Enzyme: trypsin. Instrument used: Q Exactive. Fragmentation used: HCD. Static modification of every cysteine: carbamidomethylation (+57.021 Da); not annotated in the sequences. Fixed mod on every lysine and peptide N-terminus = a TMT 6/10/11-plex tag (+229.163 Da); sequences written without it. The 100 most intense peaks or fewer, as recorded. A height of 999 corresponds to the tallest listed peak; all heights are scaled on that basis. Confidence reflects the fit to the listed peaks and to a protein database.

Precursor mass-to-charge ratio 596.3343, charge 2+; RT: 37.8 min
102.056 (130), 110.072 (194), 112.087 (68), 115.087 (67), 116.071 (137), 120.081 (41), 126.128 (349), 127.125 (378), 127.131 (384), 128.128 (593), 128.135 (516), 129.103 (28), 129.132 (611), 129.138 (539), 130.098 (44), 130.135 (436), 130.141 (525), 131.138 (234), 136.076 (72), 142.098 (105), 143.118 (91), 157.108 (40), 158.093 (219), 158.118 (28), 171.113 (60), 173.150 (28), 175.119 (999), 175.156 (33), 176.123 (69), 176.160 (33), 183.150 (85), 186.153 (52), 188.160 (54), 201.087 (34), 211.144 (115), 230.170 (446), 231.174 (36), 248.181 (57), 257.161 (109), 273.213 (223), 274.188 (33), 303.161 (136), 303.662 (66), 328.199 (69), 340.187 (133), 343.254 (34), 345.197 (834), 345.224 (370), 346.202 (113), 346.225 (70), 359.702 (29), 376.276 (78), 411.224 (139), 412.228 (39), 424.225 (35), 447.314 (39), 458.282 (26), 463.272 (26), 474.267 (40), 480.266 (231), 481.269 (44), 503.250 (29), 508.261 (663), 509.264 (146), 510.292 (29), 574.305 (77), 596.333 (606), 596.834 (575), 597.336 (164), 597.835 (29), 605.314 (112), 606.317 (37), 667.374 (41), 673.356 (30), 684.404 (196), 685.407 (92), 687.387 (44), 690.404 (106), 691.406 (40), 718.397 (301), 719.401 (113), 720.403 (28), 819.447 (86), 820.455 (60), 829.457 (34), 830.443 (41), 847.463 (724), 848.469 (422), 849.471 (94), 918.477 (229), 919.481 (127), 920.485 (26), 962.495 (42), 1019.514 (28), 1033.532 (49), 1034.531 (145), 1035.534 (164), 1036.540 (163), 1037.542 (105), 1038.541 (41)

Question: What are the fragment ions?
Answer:
175.119 → y1 +R
274.188 → y2 +V
345.224 → y3 +A
474.267 → y4 +E
684.404 → y6 +PL
847.463 → y7 +Y
345.197 → b1 +D
508.261 → b2 +Y
605.314 → b3 +P
718.397 → b4 +L
918.477 → b6 +EA
157.108 → y1-H2O
158.093 → y1-NH3
257.161 → y2-NH3
328.199 → y3-NH3
667.374 → y6-NH3
829.457 → y7-H2O
830.443 → y7-NH3
480.266 → a2
690.404 → a4
596.333 → parent^2
143.118 → internal-AV-CO
171.113 → internal-AV
183.150 → internal-PL-CO
201.087 → internal-EA
211.144 → internal-PL
340.187 → internal-PLE
411.224 → internal-PLEA
503.250 → internal-YPLE
510.292 → internal-PLEAV
102.056 → imm(E)
112.087 → imm(R-NH3)
136.076 → imm(Y)
230.170 → intact tag
126.128 → tag reporter
127.125 → tag reporter
127.131 → tag reporter
128.128 → tag reporter
128.135 → tag reporter
129.132 → tag reporter
129.138 → tag reporter
130.135 → tag reporter
130.141 → tag reporter
131.138 → tag reporter
176.123 → y1 isotope
231.174 → intact tag isotope
346.202 → b1 isotope
346.225 → y3 isotope
412.228 → internal-PLEA isotope
481.269 → a2 isotope
509.264 → b2 isotope
596.834 → parent^2 isotope
597.336 → parent^2 2nd isotope
597.835 → parent^2 3rd isotope
606.317 → b3 isotope
685.407 → y6 isotope
691.406 → a4 isotope
719.401 → b4 isotope
720.403 → b4 2nd isotope
848.469 → y7 isotope
849.471 → y7 2nd isotope
919.481 → b6 isotope
920.485 → b6 2nd isotope

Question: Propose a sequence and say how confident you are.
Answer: DYPLEAVR [0.99]

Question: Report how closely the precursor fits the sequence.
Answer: +3.5 ppm, based on a calculated m/z of 596.3322.

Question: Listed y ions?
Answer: y1, y2, y3, y4, y6 and y7.

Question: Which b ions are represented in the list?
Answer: b1, b2, b3, b4 and b6.